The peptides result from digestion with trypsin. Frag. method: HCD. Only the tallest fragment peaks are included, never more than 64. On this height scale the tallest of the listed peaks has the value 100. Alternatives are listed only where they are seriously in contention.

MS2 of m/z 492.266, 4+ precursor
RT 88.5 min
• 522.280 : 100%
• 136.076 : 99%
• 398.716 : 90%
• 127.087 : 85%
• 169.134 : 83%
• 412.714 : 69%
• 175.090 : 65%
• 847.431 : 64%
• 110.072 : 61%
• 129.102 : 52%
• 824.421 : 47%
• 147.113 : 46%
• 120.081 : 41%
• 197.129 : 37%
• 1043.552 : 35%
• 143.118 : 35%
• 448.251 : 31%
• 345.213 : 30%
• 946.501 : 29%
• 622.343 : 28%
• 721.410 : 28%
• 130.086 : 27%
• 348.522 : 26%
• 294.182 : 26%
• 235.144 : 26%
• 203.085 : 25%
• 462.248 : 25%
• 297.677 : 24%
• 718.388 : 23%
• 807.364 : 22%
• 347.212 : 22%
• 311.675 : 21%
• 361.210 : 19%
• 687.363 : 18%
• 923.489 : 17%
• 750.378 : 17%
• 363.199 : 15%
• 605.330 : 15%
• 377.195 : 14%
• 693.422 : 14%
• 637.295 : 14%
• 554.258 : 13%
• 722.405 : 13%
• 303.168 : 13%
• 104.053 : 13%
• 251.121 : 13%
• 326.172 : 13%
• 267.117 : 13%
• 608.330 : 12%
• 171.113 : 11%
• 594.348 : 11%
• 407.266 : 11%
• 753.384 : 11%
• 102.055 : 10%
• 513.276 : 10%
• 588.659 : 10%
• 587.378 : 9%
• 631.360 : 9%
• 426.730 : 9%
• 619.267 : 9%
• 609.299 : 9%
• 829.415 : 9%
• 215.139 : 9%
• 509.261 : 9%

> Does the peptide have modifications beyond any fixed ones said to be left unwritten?
No.

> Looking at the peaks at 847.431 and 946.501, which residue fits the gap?
Difference 99.070, in line with valine (V) (residue mass 99.068).

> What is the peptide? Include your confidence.
  AMLSRQHVPVESSHLFK (99%)

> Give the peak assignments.
mz,ion
102.06,E immonium
104.05,M immonium
110.07,H immonium
120.08,F immonium
129.10,y1-H2O
130.09,y1-NH3
147.11,y1
169.13,internal VP-CO
175.09,a2
197.13,internal VP
203.09,b2
294.18,y2
326.17,internal PVE
348.52,y9+++
407.27,y3
412.71,b7++
462.25,b8++
509.26,internal SRQH
513.28,y9-H2O++
522.28,y9++
588.66,y15+++
631.36,y5
637.30,internal PVESSH
687.36,b6
718.39,y6
824.42,b7
829.42,y7-H2O
847.43,y7
923.49,b8
946.50,y8
1043.55,y9